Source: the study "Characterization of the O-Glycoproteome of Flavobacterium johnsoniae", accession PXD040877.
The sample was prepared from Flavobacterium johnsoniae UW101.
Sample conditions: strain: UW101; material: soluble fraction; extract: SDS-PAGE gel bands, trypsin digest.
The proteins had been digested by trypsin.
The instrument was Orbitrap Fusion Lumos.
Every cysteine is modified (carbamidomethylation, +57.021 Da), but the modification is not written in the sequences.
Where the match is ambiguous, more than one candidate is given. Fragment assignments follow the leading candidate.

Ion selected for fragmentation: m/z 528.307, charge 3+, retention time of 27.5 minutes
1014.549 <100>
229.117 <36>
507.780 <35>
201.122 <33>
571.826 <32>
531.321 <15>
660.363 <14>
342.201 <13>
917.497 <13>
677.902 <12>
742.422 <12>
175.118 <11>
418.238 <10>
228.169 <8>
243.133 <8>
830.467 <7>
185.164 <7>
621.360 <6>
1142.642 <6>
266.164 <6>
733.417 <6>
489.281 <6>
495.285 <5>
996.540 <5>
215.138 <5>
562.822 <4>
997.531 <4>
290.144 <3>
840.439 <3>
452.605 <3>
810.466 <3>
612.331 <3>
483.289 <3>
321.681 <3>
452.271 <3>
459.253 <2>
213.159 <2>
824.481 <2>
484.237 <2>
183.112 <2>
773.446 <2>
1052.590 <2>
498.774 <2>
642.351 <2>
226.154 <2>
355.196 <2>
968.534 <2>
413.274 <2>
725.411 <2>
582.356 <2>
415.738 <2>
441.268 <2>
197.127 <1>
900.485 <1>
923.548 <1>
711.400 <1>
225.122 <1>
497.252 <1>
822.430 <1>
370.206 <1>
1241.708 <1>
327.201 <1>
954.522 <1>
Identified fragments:
y1 +R	175.12
y2 +D	290.14
y3 +K	418.24
y4 +L	531.32
y4(2+)	266.16
y5 +E	660.36
y6 +L	773.45
y7 +G	830.47
y7(2+)	415.74
y8 +S	917.50
y8(2+)	459.25
y9 +P	1014.55
y9(2+)	507.78
y10 +K	1142.64
y10(2+)	571.83
y11 +V	1241.71
y11(2+)	621.36
y12(2+) +L	677.90
y12(3+)	452.27
y13(2+) +E	742.42
y13(3+)	495.29
b2 +VE	229.12
b3 +L	342.20
b4 +V	441.27
b8	810.47
b9 +L	923.55
b10 +E	1052.59
y5-18	642.35
y5-18(2+)	321.68
y9-18	996.54
y9-17	997.53
y9-18(2+)	498.77
y10-18(2+)	562.82
y13-18(2+)	733.42
a2	201.12
a4	413.27
internal-LV-28	185.16
internal-LV	213.16
internal-EL-28	215.14
internal-EL-18	225.12
internal-KP	226.15
internal-VK	228.17
internal-EL	243.13
internal-PSGL	355.20
internal-KPSG	370.21
internal-PSGLE	484.24
y12(3+) isotope	452.61
Leading candidate: VELVKPSGLELKDR
ID confidence: confident
Modifications: none
Calculated monoisotopic mass: 1581.9090 Da
Cleavages seen: 13 of 13
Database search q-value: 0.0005
Protein: Small ribosomal subunit protein uS5 (rpsE, A5FN04)
Protein positions: 7-20
Cleavage: one end was not made by the enzyme
Residues the ladder does not order: none